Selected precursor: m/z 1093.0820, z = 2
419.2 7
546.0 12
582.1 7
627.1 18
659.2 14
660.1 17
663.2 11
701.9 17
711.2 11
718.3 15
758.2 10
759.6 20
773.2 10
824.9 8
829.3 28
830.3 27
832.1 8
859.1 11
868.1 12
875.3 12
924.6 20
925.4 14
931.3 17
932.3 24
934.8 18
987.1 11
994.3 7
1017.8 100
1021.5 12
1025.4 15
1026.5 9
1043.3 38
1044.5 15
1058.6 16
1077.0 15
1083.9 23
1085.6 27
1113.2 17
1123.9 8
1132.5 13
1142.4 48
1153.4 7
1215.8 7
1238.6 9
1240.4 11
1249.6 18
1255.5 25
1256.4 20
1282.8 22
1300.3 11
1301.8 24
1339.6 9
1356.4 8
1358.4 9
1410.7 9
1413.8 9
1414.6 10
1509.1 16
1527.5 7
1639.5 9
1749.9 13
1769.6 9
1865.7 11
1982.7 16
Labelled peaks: y4 at 546.0, y6 +VL at 758.2, y7 +A at 829.3, y13 at 1413.8, b10 at 1043.3, b12 +VL at 1255.5, b13 +T at 1356.4, b10-18 at 1025.4, y5 or b6 at 659.2, b11 or y10 at 1142.4, prec-18^2 at 1083.9, b10-18 M+1 at 1026.5, b10 M+1 at 1044.5, b12 M+1 at 1256.4, y13 M+1 at 1414.6
ID: DTTPDELLSAVLTAVLQD(+57.02)VK - more likely than not, 65%; DTTPDELLSAVLTAVLQDVK(+57.02) - less likely, 5%
The peaks do not settle the modification site.

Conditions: Conditions of this sample: material: liver. Enzyme: trypsin. The fragmentation method was CID. Expect fragment mass errors of up to 0.5 m/z.